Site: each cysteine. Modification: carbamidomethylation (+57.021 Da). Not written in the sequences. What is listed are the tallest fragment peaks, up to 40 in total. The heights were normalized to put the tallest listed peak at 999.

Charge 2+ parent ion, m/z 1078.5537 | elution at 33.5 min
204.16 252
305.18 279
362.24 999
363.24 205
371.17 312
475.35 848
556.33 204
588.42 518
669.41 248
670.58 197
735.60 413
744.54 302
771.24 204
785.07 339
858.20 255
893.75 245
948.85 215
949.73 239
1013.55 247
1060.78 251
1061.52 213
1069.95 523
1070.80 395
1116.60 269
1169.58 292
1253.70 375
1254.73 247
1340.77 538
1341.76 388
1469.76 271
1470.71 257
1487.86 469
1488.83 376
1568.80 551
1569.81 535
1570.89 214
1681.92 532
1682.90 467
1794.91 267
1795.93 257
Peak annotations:
y2 204.16
y3 305.18
y4 362.24
y5 475.35
y6 588.42
y8 744.54
y11 1116.60
y12 1253.70
y13 1340.77
y14 1487.86
y16(2+) 858.20
y17(2+) 893.75
b3 371.17
b5 556.33
b6 669.41
b10 1169.58
b13 1469.76
b14 1568.80
b14(2+) 785.07
b15 1681.92
b16 1794.91
b13(2+) or y14-H2O(2+) 735.60
p-H2O(2+) 1069.95
y4 M+1 363.24
y12 M+1 1254.73
y13 M+1 1341.76
b13 M+1 1470.71
y14 M+1 1488.83
b14 M+1 1569.81
b15 M+1 1682.90
b16 M+1 1795.93
Peptide call: LEQANLFSHENEGVIIGTGK (0.99)
Formula: C94H150N26O32
Monoisotopic mass: 2155.0909 Da
Matched intensity: 85%
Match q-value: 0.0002

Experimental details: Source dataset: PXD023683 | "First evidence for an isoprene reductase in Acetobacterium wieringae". Sample details: organism: enrichment culture (Acetobacterium wieringae and Comamonas sp.); material: cells; medium: H2/bicarbonate minimal medium; treatment: isoprene; time: 10 days. Peptides were produced with trypsin as the protease. The mass spectrometer used was Orbitrap Fusion Lumos, with HCD as the fragmentation method. Fragment masses are of low resolution, good to about 0.5 m/z.